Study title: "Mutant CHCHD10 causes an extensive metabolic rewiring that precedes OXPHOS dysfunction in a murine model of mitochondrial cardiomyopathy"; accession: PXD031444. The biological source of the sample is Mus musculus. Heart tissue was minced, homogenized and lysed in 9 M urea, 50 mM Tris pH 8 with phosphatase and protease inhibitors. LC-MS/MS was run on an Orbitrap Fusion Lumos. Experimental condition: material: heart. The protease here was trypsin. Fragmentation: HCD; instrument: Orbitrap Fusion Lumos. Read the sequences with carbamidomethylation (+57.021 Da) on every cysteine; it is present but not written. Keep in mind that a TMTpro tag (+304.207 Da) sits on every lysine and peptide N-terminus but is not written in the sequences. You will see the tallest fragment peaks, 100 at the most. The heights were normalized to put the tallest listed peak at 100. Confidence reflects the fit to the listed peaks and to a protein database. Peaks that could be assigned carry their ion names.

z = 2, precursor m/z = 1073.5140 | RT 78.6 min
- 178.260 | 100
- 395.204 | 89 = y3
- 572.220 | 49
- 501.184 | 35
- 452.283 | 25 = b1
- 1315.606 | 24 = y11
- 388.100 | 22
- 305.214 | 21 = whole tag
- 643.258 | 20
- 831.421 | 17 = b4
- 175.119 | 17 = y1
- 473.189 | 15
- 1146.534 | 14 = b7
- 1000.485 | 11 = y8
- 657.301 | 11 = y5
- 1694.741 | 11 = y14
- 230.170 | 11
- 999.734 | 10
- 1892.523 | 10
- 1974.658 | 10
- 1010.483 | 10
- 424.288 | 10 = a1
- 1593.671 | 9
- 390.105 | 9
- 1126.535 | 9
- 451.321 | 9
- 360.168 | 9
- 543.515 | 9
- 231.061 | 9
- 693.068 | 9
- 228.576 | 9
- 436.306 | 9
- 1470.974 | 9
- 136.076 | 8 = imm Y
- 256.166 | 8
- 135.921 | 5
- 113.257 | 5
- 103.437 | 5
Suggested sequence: FTYDNSNPVFFDGYR
How sure: almost certain
Lower-ranked matches: none in contention
Modifications: only the fixed ones | Monoisotopic mass: 2145.0128 Da | Matched intensity: 39% | Bond coverage: 6 of 14 | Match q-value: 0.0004 | Observed mass: 2145.013 Da | Order taken from the database: T2-D4, N5-N7, P8-F10, F11-D12, G13-Y14